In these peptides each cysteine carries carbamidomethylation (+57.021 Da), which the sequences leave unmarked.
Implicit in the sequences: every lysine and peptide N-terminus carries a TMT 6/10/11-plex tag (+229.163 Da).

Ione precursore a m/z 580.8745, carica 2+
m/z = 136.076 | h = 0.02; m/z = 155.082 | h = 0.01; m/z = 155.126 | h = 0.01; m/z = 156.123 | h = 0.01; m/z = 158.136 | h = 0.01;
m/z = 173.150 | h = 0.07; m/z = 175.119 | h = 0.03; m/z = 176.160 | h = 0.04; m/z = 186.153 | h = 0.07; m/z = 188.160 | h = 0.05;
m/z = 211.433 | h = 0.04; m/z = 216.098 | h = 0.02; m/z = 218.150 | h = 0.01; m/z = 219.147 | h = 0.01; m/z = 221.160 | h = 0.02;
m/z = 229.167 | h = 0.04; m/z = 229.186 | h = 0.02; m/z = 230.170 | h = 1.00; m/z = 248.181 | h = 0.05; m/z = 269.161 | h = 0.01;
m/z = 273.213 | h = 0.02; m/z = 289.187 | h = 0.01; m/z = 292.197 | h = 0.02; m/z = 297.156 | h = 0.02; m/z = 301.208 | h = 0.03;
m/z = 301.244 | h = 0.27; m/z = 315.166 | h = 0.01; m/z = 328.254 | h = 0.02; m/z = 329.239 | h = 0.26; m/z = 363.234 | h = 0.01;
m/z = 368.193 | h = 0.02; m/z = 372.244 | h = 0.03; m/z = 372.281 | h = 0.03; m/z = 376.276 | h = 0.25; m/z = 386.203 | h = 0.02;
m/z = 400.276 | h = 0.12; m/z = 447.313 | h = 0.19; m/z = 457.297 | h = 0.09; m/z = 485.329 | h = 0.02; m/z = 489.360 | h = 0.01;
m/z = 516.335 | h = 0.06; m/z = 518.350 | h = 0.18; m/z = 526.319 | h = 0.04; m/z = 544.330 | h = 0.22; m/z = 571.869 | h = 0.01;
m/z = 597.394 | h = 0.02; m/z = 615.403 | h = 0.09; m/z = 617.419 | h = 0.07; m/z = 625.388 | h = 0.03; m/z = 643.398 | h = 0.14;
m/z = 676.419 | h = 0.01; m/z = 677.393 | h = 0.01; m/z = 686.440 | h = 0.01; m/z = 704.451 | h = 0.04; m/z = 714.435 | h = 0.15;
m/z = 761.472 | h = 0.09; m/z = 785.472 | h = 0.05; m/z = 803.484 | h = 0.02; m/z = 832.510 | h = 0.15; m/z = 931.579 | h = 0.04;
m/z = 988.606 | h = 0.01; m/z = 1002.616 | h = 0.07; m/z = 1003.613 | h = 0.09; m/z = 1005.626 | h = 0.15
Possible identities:
- VAGSVAAK - 99%
Chemical formula: C46[13C]8H95N11[15N]2O14; Calculated mass: 1159.7331 Da; Mass error: +1.2 ppm; Explained intensity: 75%; Bonds covered: 7 of 7; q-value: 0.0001; From protein: Starch-binding domain-containing protein 1 (Stbd1, Q8C7E7); Observed mass: 1159.734 Da; Residues the ladder does not order: none
Ion assignments: internal AGS (216.098), tag ion (230.170), a1 (301.244), internal AGSV (315.166), b1 (329.239), a2 (372.281), y1 (376.276), b2 (400.276), y2 (447.313), b3 (457.297), a4 (516.335), y3 (518.350), b4-H2O (526.319), b4 (544.330), precursor-H2O^2 (571.869), a5 (615.403), y4 (617.419), b5-H2O (625.388), b5 (643.398), y5-H2O (686.440), y5 (704.451), b6 (714.435), y6 (761.472), b7 (785.472), y7 (832.510)

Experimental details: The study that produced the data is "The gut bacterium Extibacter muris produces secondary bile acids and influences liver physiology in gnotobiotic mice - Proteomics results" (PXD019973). This one is from Mus musculus. Liver lysed in urea/CHAPS buffer, desalted, TMT-10-plex labelled; nano-UPLC (C18, 150 min gradient) on Q Exactive HF; search against mouse UniProt in ProteomeDiscoverer 2.2. Conditions of this sample: material: liver. The proteins were cleaved with trypsin. The mass spectrometer was Q Exactive HF.